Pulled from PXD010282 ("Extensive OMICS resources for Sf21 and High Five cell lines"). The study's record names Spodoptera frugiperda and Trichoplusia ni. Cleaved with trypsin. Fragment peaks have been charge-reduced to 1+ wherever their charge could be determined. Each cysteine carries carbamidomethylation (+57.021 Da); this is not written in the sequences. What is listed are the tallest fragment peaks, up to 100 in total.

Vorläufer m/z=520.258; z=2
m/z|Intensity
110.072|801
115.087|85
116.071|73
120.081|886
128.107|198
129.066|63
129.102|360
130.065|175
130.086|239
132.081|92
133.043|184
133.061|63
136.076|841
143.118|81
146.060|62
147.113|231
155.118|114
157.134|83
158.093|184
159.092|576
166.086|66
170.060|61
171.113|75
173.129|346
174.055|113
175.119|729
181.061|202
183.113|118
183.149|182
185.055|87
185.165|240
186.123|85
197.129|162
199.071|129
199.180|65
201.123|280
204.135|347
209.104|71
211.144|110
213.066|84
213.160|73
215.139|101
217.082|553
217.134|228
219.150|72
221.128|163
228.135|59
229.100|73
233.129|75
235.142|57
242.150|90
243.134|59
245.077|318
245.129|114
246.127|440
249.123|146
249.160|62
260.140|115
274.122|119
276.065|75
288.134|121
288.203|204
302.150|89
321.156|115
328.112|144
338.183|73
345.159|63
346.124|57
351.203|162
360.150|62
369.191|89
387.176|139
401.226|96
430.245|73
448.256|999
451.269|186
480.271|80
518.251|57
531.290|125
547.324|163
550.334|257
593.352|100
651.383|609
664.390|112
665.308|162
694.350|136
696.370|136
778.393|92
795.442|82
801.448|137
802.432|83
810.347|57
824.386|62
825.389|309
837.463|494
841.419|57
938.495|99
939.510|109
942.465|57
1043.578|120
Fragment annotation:
* 147.113 = y1 +K
* 204.135 = y2 +G
* 351.203 = y3 +F
* 448.256 = y4 +P
* 547.324 = y5 +V
* 795.442 = y7 +TF
* 245.077 = b2 +DE
* 346.124 = b3 +T
* 129.102 = y1-H2O
* 130.086 = y1-NH3
* 186.123 = y2-H2O
* 430.245 = y4-H2O
* 328.112 = b3-H2O
* 217.082 = a2
* 302.150 = internal PFG
* 120.081 = imm(F)
Candidate peptides:
#1 DETFVPFGK	0.99
Modifications: none
Formula: C49H70N10O15
Calculated mass: 1038.5022 Da
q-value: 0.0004
Order not shown by the fragments: D1-E2